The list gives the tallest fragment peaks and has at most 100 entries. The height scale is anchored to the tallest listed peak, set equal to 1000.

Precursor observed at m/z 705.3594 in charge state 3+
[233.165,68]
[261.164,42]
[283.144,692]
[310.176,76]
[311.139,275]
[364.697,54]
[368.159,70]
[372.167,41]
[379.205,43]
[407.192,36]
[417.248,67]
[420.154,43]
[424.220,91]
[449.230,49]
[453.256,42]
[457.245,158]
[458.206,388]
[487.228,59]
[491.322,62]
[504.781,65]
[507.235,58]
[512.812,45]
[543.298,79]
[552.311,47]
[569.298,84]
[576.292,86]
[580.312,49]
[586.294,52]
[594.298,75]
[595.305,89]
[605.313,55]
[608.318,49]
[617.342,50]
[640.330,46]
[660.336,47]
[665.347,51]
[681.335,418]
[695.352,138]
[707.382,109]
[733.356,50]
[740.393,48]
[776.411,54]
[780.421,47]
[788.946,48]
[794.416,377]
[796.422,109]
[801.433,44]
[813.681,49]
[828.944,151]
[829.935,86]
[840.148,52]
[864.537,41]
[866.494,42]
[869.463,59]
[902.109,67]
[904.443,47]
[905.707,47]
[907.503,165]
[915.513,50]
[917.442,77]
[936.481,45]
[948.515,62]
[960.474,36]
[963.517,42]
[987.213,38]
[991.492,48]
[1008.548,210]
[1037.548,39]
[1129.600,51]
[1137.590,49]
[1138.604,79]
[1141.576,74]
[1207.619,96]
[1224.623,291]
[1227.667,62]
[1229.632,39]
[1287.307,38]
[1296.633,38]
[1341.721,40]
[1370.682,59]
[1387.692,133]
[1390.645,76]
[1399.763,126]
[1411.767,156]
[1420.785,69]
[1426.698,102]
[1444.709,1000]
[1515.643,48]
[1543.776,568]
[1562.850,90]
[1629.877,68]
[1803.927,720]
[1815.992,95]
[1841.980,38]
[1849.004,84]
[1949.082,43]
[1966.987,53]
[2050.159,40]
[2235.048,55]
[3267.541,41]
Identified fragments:
1444.709: y12+
1803.927: y15+
283.144: a2+
1543.776: y13+
681.335: y5+
458.206: b3+
794.416: y6+
1224.623: y10+
311.139: b2+
1008.548: y8+
907.503: y7+
457.245: y3+
828.944: y14++
1387.692: y11+
1426.698: y12-H2O+
424.220: internal YFL
576.292: y4-H2O+
569.298: y9++
310.176: y2+
594.298: y4+
417.248: internal FLVG
504.781: y8++
776.411: y6-H2O+
1966.987: y16+
1137.590: y9+
372.167: internal SHF
407.192: internal VGYS
Shortlist:
- FYFLVGYSETLLSHFYK	confident
Modified residues: none
Intensity explained: 60%
Bonds covered: 15 of 16
Protein match: Small ribosomal subunit protein uS3m (Mrps24, Q9CQV5)
Protein positions: 132-148
Residues whose order the peaks leave open: Y16-K17

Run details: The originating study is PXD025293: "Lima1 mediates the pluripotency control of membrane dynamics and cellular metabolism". Taxonomy: Mus musculus. Experimental condition: treatment: proximity-dependent biotinylation of Lima1 interactors; extract: anti-biotin antibody enrichment of biotinylated peptides. The digest was prepared with trypsin. The peptides were measured on timsTOF Pro. Multiply charged fragments may be listed at their singly charged m/z, since the data were charge-deconvoluted.